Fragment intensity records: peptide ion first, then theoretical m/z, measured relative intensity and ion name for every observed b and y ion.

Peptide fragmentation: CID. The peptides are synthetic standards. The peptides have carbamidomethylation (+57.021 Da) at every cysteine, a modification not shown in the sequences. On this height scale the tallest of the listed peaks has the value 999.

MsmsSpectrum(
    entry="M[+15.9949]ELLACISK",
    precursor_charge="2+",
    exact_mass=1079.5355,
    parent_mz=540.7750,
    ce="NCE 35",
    peakList={234.145: (110, "y2"), 277.085: (340, "b2"), 347.229: (70, "y3"), 390.169: (829, "b3"), 402.736: (20, "y7^2+"), 503.253: (270, "b4"), 507.260: (320, "y4"), 574.291: (80, "b5"), 578.297: (839, "y5"), 691.381: (999, "y6"), 734.321: (40, "b6"), 804.465: (629, "y7"), 847.405: (90, "b7"), 933.507: (50, "y8"), 934.437: (60, "b8")}
)

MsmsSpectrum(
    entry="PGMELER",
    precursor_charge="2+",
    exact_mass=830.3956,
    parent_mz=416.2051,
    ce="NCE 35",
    peakList={155.081: (230, "b2"), 175.119: (210, "y1"), 286.122: (140, "b3"), 304.162: (110, "y2"), 339.168: (40, "y5^2+"), 528.249: (90, "b5"), 546.288: (490, "y4"), 657.291: (90, "b6"), 677.329: (639, "y5"), 734.350: (999, "y6")}
)

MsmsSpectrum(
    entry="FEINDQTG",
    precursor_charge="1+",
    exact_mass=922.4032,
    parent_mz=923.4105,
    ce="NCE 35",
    peakList={277.118: (110, "b2"), 305.146: (20, "y3"), 390.202: (110, "b3"), 420.173: (20, "y4"), 504.245: (180, "b4"), 534.215: (220, "y5"), 619.272: (629, "b5"), 647.299: (549, "y6"), 747.331: (869, "b6"), 848.378: (999, "b7")}
)

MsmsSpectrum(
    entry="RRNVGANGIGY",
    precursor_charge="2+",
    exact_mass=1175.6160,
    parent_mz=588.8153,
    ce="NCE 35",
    peakList={182.081: (176, "y1"), 239.103: (176, "y2"), 292.175: (59, "b5^2+"), 313.210: (176, "b2"), 327.693: (176, "b6^2+"), 384.715: (353, "b7^2+"), 409.208: (59, "y4"), 413.226: (705, "b8^2+"), 427.252: (118, "b3"), 469.768: (470, "b9^2+"), 498.278: (999, "b10^2+"), 510.765: (118, "y10^2+"), 654.379: (59, "b6"), 825.444: (59, "b8"), 995.549: (118, "b10"), 1020.522: (118, "y10")}
)

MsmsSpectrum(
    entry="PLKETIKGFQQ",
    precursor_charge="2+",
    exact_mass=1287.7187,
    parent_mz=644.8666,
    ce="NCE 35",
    peakList={211.144: (60, "b2"), 275.135: (50, "y2"), 339.239: (120, "b3"), 422.203: (20, "y3"), 468.282: (240, "b4"), 479.225: (80, "y4"), 507.803: (20, "b9^2+"), 539.798: (999, "y9^2+"), 569.329: (80, "b5"), 571.832: (789, "b10^2+"), 596.340: (200, "y10^2+"), 607.320: (360, "y5"), 682.413: (350, "b6"), 720.404: (200, "y6"), 810.508: (300, "b7"), 821.452: (440, "y7"), 867.530: (30, "b8"), 950.494: (609, "y8"), 1014.598: (230, "b9"), 1078.589: (230, "y9"), 1142.657: (270, "b10"), 1191.673: (20, "y10")}
)

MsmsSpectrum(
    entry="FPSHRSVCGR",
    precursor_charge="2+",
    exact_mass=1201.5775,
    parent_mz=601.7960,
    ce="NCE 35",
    peakList={175.119: (55, "y1"), 232.140: (111, "y2"), 245.128: (166, "b2"), 332.160: (111, "b3"), 356.680: (111, "b6^2+"), 392.171: (166, "y3"), 406.214: (111, "b7^2+"), 436.219: (500, "y7^2+"), 469.219: (111, "b4"), 479.735: (222, "y8^2+"), 486.229: (166, "b8^2+"), 491.239: (111, "y4"), 514.740: (111, "b9^2+"), 528.262: (333, "y9^2+"), 578.271: (999, "y5"), 625.320: (222, "b5"), 712.353: (55, "b6"), 734.373: (166, "y6"), 811.421: (222, "b7"), 958.464: (55, "y8"), 1028.473: (333, "b9")}
)

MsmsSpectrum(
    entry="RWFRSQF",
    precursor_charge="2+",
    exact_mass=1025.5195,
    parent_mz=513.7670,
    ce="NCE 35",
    peakList={166.086: (375, "y1"), 294.145: (999, "y2"), 431.228: (500, "b6^2+"), 537.278: (125, "y4"), 733.389: (375, "b5"), 861.448: (375, "b6")}
)

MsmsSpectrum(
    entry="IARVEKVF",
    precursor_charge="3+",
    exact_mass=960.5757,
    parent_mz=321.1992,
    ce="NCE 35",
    peakList={166.086: (20, "y1"), 389.235: (70, "y6^2+"), 398.756: (30, "b7^2+"), 424.753: (999, "y7^2+")}
)

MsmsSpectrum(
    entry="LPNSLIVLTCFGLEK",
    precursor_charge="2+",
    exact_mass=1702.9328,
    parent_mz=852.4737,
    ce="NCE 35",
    peakList={276.155: (20, "y2"), 325.187: (20, "b3"), 389.239: (50, "y3"), 412.219: (70, "b4"), 427.707: (20, "y7^2+"), 446.261: (90, "y4"), 525.303: (220, "b5"), 590.326: (30, "y10^2+"), 593.329: (200, "y5"), 638.387: (290, "b6"), 690.384: (120, "y12^2+"), 737.456: (360, "b7"), 747.405: (50, "y13^2+"), 753.360: (370, "y6"), 795.932: (210, "y14^2+"), 854.408: (20, "y7"), 951.587: (60, "b9"), 967.492: (759, "y8"), 1066.560: (999, "y9"), 1111.618: (50, "b10"), 1179.644: (889, "y10"), 1258.686: (50, "b11"), 1292.728: (120, "y11"), 1315.708: (70, "b12"), 1379.760: (100, "y12"), 1428.792: (60, "b13"), 1493.803: (80, "y13"), 1557.834: (80, "b14")}
)